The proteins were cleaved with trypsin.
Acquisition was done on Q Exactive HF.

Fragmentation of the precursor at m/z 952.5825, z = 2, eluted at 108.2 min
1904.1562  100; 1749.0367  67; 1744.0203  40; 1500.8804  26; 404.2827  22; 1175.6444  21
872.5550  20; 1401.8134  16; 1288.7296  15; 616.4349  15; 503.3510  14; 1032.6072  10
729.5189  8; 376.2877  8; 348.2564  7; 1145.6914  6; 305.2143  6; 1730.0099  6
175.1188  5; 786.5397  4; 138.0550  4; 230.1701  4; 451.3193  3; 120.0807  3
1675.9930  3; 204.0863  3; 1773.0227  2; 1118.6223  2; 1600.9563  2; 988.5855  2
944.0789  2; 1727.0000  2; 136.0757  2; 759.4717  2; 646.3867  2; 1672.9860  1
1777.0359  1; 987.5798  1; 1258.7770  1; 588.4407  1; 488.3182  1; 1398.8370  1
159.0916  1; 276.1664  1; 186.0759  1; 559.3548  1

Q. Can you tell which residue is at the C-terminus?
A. Arginine (R)

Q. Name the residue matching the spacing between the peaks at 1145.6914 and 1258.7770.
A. The gap amounts to 113.0856; the matching residue is leucine or isoleucine (L/I) at residue mass 113.0841.

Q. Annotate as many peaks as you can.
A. 175.1188 = y1 +R, 276.1664 = y2 +T, 488.3182 = y4 +LV, 559.3548 = y5 +A, 646.3867 = y6 +S, 759.4717 = y7 +L, 872.5550 = y8 +I, 987.5798 = y9 +D, 1118.6223 = y10 +M, 1175.6444 = y11 +G, 1288.7296 = y12 +L, 1401.8134 = y13 +L, 1500.8804 = y14 +V, 404.2827 = b1 +(tmtpro)-V, 503.3510 = b2 +V, 616.4349 = b3 +L, 729.5189 = b4 +L, 786.5397 = b5 +G, 1032.6072 = b7 +MD, 1145.6914 = b8 +I, 1258.7770 = b9 +L, 1398.8370 = b11-H2O, 376.2877 = a1, 588.4407 = a3, 1904.1562 = prec, 305.2143 = intact tag

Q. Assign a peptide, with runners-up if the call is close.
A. (tmtpro)-VVLLGMDILSALVTR (almost certain)

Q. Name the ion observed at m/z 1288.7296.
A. The peak at m/z 1288.7296 is the ion y12, which here means the last 12 residues (LGMDILSALVTR), charge 1+.

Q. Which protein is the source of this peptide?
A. Cytoplasmic linker associated protein 1 (Clasp1, F1LNQ9), residues 66 to 80.

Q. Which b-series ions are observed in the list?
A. b1, b2, b3, b4, b5, b7, b8 and b9.